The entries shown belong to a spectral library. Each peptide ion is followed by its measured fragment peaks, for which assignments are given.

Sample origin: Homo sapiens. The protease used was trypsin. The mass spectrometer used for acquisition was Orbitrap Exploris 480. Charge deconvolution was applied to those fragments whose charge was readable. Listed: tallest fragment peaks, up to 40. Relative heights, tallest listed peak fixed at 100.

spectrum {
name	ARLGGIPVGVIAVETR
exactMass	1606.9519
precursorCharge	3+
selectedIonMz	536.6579
110.071[7]
120.081[8]
126.091[13]
129.102[11]
136.076[6]
149.045[17]
158.092[6] y1-NH3
159.092[11]
167.055[17]
169.134[7]
175.119[21] y1
185.128[5] IA internal
201.123[5]
223.063[6]
239.095[8]
254.149[6] PVG internal
259.140[13] y2-NH3
276.167[18] y2
281.051[31]
299.061[100]
344.976[11]
347.204[17]
359.028[16]
405.209[8] y3
415.036[43]
503.107[9]
504.279[21] y4
517.310[21]
540.361[15] a6
568.357[42] b6
575.314[46] y5
665.409[14] b7
688.399[32] y6
703.390[5]
736.484[9] a8
764.479[7] b8
821.498[52] b9
844.489[32] y8
892.574[17] a10
920.568[27] b10
}
Confidence: 99%